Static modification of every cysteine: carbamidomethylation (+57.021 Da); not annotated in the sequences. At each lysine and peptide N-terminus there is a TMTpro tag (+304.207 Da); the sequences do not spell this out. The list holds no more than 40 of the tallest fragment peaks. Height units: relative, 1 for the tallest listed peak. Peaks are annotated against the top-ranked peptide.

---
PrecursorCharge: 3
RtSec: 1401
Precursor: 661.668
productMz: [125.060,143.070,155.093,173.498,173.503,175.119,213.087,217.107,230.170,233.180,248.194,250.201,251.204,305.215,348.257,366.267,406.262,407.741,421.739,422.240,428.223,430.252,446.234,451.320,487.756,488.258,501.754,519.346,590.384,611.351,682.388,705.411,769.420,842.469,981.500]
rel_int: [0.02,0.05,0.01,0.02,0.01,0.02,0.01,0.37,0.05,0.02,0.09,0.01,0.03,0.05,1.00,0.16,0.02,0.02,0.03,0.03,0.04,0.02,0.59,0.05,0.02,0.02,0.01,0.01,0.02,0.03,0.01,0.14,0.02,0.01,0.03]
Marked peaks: 705.411: b(4), 305.215: whole tag, 451.320: y(1), 611.351: y(2), 981.500: y(6), 421.739: b(5)++, 406.262: b(1), 769.420: y(4), 590.384: b(3), 519.346: b(2), 842.469: b(5), 501.754: b(6)++, 682.388: y(3)
Sequence: TIADHCPDSACK
Confidence: probable
Not ruled out: -
PTMs: only the fixed ones
Matched intensity: 14%
Protein's organism: Rattus norvegicus
Measured neutral mass: 1981.982 Da
Order not shown by the fragments: P7-D8

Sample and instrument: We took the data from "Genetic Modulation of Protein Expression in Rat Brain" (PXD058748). Sample species: Rattus norvegicus. Experimental condition: material: whole brain. Proteolysis was carried out with trypsin. Setup: Orbitrap Fusion, HCD.